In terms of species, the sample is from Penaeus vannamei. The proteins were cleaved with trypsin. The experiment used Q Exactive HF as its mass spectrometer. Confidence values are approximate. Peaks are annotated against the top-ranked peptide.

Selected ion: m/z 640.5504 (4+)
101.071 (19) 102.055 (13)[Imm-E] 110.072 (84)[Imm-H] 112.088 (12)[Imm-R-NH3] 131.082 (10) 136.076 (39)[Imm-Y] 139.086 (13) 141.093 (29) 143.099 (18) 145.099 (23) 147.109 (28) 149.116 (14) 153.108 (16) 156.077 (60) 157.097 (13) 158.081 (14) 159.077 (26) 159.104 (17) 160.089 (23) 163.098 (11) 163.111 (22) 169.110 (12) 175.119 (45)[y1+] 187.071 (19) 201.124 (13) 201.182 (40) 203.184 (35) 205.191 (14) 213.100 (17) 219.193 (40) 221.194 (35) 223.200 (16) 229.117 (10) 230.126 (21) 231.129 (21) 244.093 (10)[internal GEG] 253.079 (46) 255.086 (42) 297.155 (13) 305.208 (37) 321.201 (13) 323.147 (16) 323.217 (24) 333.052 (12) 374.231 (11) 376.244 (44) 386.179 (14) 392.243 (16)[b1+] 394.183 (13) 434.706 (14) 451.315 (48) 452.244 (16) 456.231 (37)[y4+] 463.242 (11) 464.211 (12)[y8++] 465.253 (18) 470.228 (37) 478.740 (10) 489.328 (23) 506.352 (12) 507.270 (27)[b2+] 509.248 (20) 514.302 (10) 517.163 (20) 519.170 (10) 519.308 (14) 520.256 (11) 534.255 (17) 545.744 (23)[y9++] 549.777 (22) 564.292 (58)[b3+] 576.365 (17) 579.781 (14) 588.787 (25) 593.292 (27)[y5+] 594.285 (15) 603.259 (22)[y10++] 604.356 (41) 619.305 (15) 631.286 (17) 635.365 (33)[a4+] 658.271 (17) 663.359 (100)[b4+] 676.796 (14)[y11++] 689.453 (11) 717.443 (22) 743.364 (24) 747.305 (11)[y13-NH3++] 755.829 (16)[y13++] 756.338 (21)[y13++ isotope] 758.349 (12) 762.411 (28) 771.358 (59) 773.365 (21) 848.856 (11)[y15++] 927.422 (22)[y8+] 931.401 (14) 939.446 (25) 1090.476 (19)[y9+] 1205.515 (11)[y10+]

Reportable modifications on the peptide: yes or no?
Yes, the peptide has an iTRAQ 8-plex tag on the N-terminus and deamidation on N2.

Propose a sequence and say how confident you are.
(+304.21)-SN(+0.98)GVVTGEGTFDYGNYHGSHR 0.99

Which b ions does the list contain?
b1, b2, b3 and b4.

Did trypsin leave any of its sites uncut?
No missed sites.

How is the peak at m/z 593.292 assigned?
For m/z 593.292, the assignment is y5+: the last 5 residues (HGSHR), charge 1+.

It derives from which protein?
Beta-1,3-glucan-binding protein (P81182), residues 685 to 705 (other genes whose proteins hold it: 2).